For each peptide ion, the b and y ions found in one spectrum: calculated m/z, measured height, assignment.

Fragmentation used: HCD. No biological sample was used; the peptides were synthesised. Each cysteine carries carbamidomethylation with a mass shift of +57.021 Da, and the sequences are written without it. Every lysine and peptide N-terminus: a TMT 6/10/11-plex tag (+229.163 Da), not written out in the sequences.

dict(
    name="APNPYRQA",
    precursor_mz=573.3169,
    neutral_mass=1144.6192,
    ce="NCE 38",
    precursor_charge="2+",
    data=[(218.114, 7.0, "y2"), (301.207, 80.0, "b1"), (374.215, 7.0, "y3"), (423.217, 4.0, "y7^2"), (464.764, 46.0, "b6^2"), (512.303, 83.0, "b3"), (528.793, 11.0, "b7^2"), (634.331, 24.0, "y5"), (748.374, 6.0, "y6"), (772.419, 18.0, "b5"), (845.426, 100.0, "y7")]
)

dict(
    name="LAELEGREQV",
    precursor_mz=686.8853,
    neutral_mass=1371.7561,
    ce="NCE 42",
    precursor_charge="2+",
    data=[(118.086, 6.0, "y1"), (246.145, 6.0, "y2"), (343.254, 65.0, "b1"), (414.291, 42.0, "b2"), (499.795, 17.0, "b7^2"), (531.289, 4.0, "y4"), (543.334, 100.0, "b3"), (564.317, 6.0, "b8^2"), (588.310, 59.0, "y5"), (628.346, 4.0, "b9^2"), (656.418, 46.0, "b4"), (717.353, 7.0, "y6"), (785.461, 34.0, "b5"), (830.437, 19.0, "y7"), (842.482, 14.0, "b6"), (959.479, 8.0, "y8"), (1030.516, 22.0, "y9")]
)

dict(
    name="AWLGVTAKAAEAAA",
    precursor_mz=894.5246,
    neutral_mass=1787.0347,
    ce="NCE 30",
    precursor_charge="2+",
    data=[(301.207, 32.0, "b1"), (487.287, 30.0, "b2"), (600.371, 33.0, "b3"), (643.405, 29.0, "b8^2"), (657.392, 16.0, "b4"), (678.924, 26.0, "b9^2"), (714.442, 29.0, "b10^2"), (756.461, 14.0, "b5"), (778.964, 98.0, "b11^2"), (814.482, 91.0, "b12^2"), (850.001, 100.0, "b13^2"), (857.508, 8.0, "b6"), (860.504, 10.0, "y7"), (1032.589, 17.0, "y9"), (1131.657, 7.0, "y10"), (1188.679, 23.0, "y11"), (1301.763, 13.0, "y12"), (1487.842, 14.0, "y13")]
)

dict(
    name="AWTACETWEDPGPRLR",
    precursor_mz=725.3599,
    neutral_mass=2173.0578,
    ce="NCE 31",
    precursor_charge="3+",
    data=[(175.119, 2.0, "y1"), (301.207, 2.0, "b1"), (348.219, 100.0, "y6^2"), (487.287, 2.0, "b2"), (588.334, 2.0, "b3"), (613.817, 1.0, "y10^2"), (659.371, 4.0, "b4"), (695.431, 7.0, "y6"), (819.402, 2.0, "b5"), (937.436, 1.0, "y15^2"), (948.445, 5.0, "b6"), (1049.492, 5.0, "b7"), (1235.572, 2.0, "b8"), (1364.614, 1.0, "b9"), (1479.641, 30.0, "b10")]
)

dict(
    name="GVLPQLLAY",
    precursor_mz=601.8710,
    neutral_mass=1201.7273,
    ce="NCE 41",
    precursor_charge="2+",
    data=[(182.081, 9.0, "y1"), (253.118, 4.0, "y2"), (287.192, 2.0, "b1"), (386.260, 18.0, "b2"), (499.344, 100.0, "b3"), (596.397, 4.0, "b4"), (724.456, 87.0, "b5"), (837.540, 16.0, "b6")]
)

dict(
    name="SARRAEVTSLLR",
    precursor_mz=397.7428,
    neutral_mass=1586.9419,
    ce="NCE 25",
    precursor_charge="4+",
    data=[(175.119, 61.9, "y1"), (234.152, 11.8, "b4^3"), (288.203, 36.8, "y2"), (295.187, 6.6, "y5^2"), (300.845, 100.0, "b6^3"), (333.868, 15.8, "b7^3"), (367.551, 26.3, "b8^3"), (386.243, 9.2, "b5^2"), (388.239, 9.2, "b2"), (396.561, 29.0, "b9^3"), (401.287, 40.8, "y3"), (434.256, 59.2, "b10^3"), (471.951, 26.3, "b11^3"), (488.319, 65.8, "y4"), (589.367, 31.6, "y5"), (594.338, 25.0, "b9^2"), (650.880, 46.0, "b10^2"), (688.435, 19.7, "y6")]
)

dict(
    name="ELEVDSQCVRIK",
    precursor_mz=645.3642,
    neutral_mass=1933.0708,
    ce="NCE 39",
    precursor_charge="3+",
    data=[(323.234, 1.0, "y3^2"), (359.213, 32.0, "b1"), (372.768, 5.0, "y4^2"), (376.276, 36.0, "y1"), (452.784, 4.0, "y5^2"), (472.297, 14.0, "b2"), (489.360, 25.0, "y2"), (516.813, 2.0, "y6^2"), (560.329, 100.0, "y7^2"), (601.339, 38.0, "b3"), (617.842, 6.0, "y8^2"), (667.377, 13.0, "y9^2"), (700.408, 14.0, "b4"), (723.366, 8.0, "b10^2"), (731.898, 10.0, "y10^2"), (744.529, 1.0, "y4"), (779.908, 2.0, "b11^2"), (788.440, 16.0, "y11^2"), (815.435, 43.0, "b5"), (902.467, 7.0, "b6"), (1030.525, 5.0, "b7"), (1119.651, 3.0, "y7"), (1190.556, 2.0, "b8"), (1234.677, 4.0, "y8"), (1333.746, 2.0, "y9"), (1462.789, 2.0, "y10")]
)

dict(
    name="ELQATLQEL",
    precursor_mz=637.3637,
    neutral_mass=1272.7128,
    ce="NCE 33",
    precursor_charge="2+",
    data=[(132.102, 17.0, "y1"), (261.145, 6.0, "y2"), (359.213, 6.0, "b1"), (389.203, 8.0, "y3"), (472.297, 11.0, "b2"), (600.355, 36.0, "b3"), (671.393, 50.0, "b4"), (772.440, 100.0, "b5"), (885.524, 49.0, "b6"), (1013.583, 31.0, "b7"), (1142.625, 3.0, "b8")]
)

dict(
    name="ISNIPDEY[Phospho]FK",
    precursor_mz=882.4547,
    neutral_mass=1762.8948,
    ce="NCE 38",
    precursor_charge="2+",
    data=[(343.254, 46.0, "b1"), (376.276, 39.0, "y1"), (430.286, 26.0, "b2"), (523.344, 18.0, "y2"), (544.329, 100.0, "b3"), (554.252, 4.0, "y6^2"), (657.413, 46.0, "b4"), (766.374, 8.0, "y3"), (869.493, 14.0, "b6"), (895.416, 10.0, "y4"), (998.536, 5.0, "b7"), (1010.443, 4.0, "y5"), (1107.496, 37.0, "y6"), (1220.580, 3.0, "y7"), (1241.565, 1.0, "b8"), (1334.623, 1.0, "y8"), (1388.634, 1.0, "b9"), (1421.655, 5.0, "y9")]
)

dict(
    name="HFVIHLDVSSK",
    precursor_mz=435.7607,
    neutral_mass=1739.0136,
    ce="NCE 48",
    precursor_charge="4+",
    data=[(184.118, 14.0, "b1^2"), (232.158, 1.0, "y2^2"), (257.652, 14.0, "b2^2"), (288.508, 2.0, "b5^3"), (307.187, 12.0, "b3^2"), (363.729, 2.0, "b4^2"), (364.545, 2.0, "b7^3"), (367.229, 100.0, "b1"), (376.276, 54.0, "y1"), (432.258, 4.0, "b5^2"), (463.308, 42.0, "y2"), (514.298, 76.0, "b2"), (546.314, 2.0, "b7^2"), (550.340, 18.0, "y3"), (613.366, 72.0, "b3"), (649.408, 2.0, "y4"), (726.450, 31.0, "b4"), (764.435, 1.0, "y5")]
)